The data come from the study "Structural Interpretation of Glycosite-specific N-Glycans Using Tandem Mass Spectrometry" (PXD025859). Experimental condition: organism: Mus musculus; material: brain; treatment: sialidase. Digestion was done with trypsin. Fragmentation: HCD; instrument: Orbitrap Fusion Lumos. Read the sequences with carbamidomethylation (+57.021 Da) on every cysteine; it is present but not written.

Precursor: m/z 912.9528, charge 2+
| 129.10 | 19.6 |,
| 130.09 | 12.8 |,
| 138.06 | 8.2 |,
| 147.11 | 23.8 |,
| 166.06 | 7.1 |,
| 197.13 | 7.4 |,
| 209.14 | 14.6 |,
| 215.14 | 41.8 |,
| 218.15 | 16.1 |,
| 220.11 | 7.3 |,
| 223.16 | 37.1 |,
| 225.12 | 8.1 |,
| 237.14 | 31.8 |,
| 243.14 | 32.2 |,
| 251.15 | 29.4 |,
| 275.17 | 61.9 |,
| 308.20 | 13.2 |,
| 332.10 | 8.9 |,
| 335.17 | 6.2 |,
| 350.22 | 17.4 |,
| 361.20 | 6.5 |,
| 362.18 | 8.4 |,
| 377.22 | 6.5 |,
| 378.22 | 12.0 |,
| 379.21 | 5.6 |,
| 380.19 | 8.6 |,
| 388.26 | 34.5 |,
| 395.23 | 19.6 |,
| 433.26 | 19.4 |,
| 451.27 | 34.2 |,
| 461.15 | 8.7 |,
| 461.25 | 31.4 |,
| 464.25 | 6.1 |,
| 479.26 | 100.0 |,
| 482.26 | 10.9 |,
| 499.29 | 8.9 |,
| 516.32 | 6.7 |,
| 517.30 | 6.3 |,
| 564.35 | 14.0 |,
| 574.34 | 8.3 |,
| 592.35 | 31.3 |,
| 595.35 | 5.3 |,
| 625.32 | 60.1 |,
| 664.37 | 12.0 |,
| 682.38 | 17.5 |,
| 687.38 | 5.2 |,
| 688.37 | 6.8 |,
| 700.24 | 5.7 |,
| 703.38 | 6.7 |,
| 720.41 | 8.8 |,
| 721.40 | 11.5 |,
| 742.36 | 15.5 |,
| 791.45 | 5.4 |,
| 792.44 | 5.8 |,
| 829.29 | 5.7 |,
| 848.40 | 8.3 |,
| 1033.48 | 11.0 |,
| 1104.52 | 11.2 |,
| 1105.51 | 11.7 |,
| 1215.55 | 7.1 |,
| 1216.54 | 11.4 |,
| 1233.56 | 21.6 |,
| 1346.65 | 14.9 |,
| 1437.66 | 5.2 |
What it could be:
#1 EIVHIQ(deam)AGQCGN(deam)QIGAK: 55%
#2 EIVHIQ(deam)AGQCGNQ(deam)IGAK: 35%
The doubt is over which residue is modified.
Interpreted peaks (top candidate):
  129.10 y1-H2O
  130.09 y1-NH3
  147.11 y1
  209.14 int VH-CO
  215.14 a2
  218.15 y2
  223.16 int HI-CO
  225.12 b2-H2O
  237.14 int VH
  243.14 b2
  251.15 int HI
  275.17 y3
  350.22 int IVH
  380.19 int HIQ(deam)
  388.26 y4
  451.27 a4
  461.15 int QCGN(deam)
  461.25 b4-H2O
  479.26 b4
  499.29 y5-NH3
  516.32 y5
  564.35 a5
  574.34 b5-H2O
  592.35 b5
  688.37 y7
  703.38 b6-H2O
  721.40 b6
  742.36 y14^2
  848.40 y8
  1033.48 y10
  1104.52 y11
  1216.54 y12-NH3
  1233.56 y12
  1346.65 y13
  1437.66 b13